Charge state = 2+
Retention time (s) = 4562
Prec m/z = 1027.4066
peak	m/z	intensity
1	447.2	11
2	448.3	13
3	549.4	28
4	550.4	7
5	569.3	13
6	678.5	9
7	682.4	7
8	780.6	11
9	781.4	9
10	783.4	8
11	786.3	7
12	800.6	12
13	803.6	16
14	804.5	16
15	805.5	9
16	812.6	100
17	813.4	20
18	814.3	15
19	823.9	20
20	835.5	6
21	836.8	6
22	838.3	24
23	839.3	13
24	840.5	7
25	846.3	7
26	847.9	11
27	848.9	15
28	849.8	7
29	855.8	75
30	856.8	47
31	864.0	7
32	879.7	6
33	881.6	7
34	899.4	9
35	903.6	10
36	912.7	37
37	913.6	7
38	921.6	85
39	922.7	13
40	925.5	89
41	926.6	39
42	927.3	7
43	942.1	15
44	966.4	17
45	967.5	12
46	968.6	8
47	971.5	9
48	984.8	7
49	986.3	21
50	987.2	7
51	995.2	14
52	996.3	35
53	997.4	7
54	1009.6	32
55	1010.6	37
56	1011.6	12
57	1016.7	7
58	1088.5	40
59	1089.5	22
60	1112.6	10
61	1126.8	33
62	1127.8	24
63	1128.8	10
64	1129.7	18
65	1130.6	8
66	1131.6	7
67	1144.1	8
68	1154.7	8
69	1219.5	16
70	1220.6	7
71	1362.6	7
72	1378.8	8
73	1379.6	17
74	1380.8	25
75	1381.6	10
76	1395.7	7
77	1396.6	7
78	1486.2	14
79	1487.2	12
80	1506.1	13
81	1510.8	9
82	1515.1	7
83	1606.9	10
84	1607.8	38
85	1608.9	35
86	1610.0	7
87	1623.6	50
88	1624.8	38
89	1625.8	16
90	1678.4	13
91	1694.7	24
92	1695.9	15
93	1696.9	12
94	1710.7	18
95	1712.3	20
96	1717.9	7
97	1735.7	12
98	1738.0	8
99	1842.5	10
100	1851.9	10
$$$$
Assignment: IVMSPM(ox)C(cam)MYSC(cam)ETEDGK
Match confidence: 60%
Competing matches: IVM(ox)SPMC(cam)MYSC(cam)ETEDGK, 40%
The site of the modification is ambiguous.
Protein's organism: Thermaerobacillus caldiproteolyticus
Neutral mass: 2052.799 Da
Fragment assignments (best match): [(448.3, "y4"), (549.4, "y5"), (550.4, "y5 M+1"), (812.6, "y13^2"), (835.5, "b7"), (838.3, "y7"), (839.3, "y7 M+1"), (855.8, "y14^2"), (921.6, "y15^2"), (925.5, "y8"), (926.6, "y8 M+1"), (966.4, "b8"), (967.5, "b8 M+1"), (1088.5, "y9"), (1089.5, "y9 M+1"), (1219.5, "y10"), (1220.6, "y10 M+1"), (1362.6, "y11-NH3"), (1379.6, "y11"), (1623.6, "y13"), (1624.8, "y13 M+1"), (1710.7, "y14"), (1735.7, "b14")]

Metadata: Species sampled: Thermaerobacillus caldiproteolyticus. The sample: strain: 1A02591; material: culture supernatant (secretome); medium: casein medium (0.3% casein, 0.2% yeast extract, artificial seawater, pH 7.5); time: 12 h growth at 55°C; extract: TCA/acetone precipitated proteins, trypsin digest; genome: JAEILW000000000. The sample was digested using trypsin. Spectra were recorded on LTQ Orbitrap Elite using CID fragmentation. Fragments were measured at unit resolution, so match them within 0.5 m/z.